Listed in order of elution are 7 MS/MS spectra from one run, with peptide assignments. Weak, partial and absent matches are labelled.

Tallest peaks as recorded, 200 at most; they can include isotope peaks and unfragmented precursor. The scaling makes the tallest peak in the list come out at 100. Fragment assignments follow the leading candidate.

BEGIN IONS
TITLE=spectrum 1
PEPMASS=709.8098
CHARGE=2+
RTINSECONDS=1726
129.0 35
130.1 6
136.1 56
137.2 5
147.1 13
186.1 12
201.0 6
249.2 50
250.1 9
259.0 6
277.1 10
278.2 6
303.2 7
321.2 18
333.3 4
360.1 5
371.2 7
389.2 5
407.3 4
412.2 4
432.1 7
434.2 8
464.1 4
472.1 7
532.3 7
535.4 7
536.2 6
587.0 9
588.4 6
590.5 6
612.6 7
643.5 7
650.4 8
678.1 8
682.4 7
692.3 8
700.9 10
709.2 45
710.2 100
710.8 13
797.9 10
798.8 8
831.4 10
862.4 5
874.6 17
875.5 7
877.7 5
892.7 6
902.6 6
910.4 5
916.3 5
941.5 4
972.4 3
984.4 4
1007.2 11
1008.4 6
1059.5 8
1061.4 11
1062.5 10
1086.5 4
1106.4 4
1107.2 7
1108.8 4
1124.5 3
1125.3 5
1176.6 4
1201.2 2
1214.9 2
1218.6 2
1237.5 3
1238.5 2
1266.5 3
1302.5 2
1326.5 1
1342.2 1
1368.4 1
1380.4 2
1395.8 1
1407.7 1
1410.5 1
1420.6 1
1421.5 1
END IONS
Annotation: -
Best hit: unassigned
Measured neutral mass: 1417.605 Da

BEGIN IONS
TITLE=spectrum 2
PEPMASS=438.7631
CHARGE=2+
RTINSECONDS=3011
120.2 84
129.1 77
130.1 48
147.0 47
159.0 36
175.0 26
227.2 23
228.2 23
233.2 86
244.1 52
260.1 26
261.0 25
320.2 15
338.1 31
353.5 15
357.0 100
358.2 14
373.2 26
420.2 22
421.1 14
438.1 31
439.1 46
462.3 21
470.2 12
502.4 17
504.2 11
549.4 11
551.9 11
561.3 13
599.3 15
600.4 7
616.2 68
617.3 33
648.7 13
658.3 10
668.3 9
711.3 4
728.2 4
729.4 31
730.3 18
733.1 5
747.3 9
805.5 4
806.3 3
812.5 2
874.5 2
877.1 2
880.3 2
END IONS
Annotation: y1 +K (147.0), y2 +I (260.1), y3 +L (373.2), y4 +E (502.4), y5 +N (616.2), y6 +L (729.4), b4 (504.2), y1-H2O (129.1), y6-H2O (711.3), b3-H2O (357.0), a2 (233.2), b5-H2O or y5-NH3 (599.3)
Best hit: FLNELIK
Estimated probability: 95%
Elemental formula: C42H69N9O11; Share of listed intensity explained: 42%; Bonds covered: 6 of 6; Measured neutral mass: 875.512 Da

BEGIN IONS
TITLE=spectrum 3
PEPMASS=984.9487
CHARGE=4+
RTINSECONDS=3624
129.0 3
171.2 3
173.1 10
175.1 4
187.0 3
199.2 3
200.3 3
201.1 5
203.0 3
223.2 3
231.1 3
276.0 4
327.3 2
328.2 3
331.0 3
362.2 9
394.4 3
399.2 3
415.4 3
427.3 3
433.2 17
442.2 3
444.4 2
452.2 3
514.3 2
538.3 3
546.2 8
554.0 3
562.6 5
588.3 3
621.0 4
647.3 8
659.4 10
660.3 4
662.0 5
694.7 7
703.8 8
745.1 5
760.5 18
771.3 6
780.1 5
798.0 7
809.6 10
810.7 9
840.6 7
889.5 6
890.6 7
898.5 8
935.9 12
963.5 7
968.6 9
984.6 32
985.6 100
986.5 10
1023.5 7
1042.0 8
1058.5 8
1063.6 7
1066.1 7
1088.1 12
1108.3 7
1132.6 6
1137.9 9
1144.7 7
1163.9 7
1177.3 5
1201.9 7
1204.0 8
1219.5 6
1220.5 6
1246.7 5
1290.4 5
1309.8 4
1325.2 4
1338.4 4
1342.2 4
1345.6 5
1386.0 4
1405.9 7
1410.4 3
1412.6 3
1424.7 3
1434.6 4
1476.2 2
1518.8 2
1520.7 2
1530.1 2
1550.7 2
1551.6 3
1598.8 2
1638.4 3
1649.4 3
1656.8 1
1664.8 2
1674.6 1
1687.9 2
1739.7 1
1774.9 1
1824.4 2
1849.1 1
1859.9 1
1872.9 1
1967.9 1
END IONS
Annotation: -
Best hit: no peptide assigned
Measured neutral mass: 3935.766 Da

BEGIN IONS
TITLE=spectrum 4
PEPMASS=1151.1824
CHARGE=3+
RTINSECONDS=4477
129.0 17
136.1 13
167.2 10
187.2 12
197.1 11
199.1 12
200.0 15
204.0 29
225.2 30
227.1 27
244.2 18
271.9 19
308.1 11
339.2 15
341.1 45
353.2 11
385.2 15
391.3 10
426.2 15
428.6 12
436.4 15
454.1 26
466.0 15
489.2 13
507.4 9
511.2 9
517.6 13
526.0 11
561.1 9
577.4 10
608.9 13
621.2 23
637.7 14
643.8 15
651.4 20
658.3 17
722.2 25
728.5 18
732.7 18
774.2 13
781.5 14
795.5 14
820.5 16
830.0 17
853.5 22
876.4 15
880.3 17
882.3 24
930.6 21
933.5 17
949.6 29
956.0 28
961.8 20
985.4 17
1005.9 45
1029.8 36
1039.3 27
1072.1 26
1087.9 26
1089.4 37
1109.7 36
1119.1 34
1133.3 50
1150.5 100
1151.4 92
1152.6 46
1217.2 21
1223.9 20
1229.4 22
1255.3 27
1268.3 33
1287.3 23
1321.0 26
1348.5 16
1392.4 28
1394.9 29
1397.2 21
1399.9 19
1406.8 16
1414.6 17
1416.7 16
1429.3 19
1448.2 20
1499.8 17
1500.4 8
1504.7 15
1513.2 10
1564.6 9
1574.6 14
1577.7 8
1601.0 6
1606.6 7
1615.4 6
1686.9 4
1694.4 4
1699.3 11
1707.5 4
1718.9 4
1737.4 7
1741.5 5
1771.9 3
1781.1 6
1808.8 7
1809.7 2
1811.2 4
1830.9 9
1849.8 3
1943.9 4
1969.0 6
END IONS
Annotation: -
Best hit: unknown
Measured neutral mass: 3450.525 Da

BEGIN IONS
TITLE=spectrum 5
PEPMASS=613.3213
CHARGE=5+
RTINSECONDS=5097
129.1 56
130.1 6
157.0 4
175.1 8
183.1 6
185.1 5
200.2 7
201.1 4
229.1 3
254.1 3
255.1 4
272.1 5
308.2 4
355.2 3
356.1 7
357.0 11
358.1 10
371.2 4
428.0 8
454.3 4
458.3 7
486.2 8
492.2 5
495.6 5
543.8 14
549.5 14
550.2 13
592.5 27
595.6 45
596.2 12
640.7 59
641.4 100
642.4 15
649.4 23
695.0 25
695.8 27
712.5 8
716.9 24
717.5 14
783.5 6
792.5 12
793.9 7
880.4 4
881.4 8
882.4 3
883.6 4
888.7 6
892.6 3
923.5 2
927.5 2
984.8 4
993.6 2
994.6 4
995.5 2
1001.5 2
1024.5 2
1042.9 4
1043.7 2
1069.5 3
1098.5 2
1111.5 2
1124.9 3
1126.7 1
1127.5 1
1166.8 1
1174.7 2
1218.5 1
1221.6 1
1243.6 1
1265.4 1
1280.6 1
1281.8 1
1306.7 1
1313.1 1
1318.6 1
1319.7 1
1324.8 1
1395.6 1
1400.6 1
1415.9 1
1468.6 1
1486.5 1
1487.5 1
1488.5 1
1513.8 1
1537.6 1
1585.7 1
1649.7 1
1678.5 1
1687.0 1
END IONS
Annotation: -
Best hit: no confident match
Measured neutral mass: 3061.570 Da

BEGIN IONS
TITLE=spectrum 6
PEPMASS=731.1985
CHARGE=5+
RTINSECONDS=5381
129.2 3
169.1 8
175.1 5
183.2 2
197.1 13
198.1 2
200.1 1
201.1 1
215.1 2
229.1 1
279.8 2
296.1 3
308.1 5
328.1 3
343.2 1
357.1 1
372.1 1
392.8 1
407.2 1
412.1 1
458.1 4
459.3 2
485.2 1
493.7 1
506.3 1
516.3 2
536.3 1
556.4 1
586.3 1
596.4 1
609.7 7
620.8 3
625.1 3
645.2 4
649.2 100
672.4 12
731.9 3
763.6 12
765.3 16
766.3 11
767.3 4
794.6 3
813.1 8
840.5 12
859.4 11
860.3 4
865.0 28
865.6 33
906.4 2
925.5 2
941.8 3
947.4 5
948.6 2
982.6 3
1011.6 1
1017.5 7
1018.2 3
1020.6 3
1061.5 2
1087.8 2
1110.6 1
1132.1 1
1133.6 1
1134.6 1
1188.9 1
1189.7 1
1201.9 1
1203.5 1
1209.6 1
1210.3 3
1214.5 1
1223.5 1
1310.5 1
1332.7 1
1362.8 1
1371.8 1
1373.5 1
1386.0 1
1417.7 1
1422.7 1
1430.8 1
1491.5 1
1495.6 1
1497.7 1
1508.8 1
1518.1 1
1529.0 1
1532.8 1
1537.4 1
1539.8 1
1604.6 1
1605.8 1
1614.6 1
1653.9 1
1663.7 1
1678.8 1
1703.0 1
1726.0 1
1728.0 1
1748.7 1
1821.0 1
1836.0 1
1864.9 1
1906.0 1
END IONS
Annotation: y1 +R (175.1), y16³⁺ (645.2), b6 (649.2), b2-H2O (183.2)
Best hit: SLSPTYIELM(ox)RPVSELIRPRSKPAEVREPER
Estimated probability: 50%
Competing matches: another sequence or form, 50%
Measured neutral mass: 3650.956 Da

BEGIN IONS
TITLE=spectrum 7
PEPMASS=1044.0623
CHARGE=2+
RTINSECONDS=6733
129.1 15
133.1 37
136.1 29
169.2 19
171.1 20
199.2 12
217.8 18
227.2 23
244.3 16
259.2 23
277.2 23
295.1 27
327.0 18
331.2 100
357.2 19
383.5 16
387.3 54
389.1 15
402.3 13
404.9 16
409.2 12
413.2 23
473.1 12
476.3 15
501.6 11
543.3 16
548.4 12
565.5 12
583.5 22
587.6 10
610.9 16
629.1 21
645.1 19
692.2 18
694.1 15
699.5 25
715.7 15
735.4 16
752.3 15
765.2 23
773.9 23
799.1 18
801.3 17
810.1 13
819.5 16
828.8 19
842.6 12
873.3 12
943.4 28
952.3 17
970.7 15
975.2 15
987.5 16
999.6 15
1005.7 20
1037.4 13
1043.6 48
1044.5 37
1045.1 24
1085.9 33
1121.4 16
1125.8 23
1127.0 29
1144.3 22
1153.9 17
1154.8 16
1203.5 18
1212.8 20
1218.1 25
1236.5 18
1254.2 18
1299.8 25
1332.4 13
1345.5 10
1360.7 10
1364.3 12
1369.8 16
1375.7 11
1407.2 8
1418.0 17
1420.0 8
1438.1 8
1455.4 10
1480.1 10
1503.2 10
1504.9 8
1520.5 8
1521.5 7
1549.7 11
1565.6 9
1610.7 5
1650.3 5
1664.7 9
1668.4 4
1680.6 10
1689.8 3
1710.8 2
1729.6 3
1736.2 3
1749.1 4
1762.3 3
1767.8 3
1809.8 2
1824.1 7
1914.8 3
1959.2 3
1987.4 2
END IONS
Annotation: -
Best hit: unknown
Measured neutral mass: 2086.110 Da

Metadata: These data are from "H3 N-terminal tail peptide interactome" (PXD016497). Organism(s): Xenopus laevis. Recorded for this sample: material: egg extract; extract: biotinylated H3.3 N-terminal tail peptide pull-down, streptavidin beads. The protease used was trypsin. MS/MS on Orbitrap Fusion, fragmentation by HCD. Expect fragment mass errors of up to 0.5 m/z.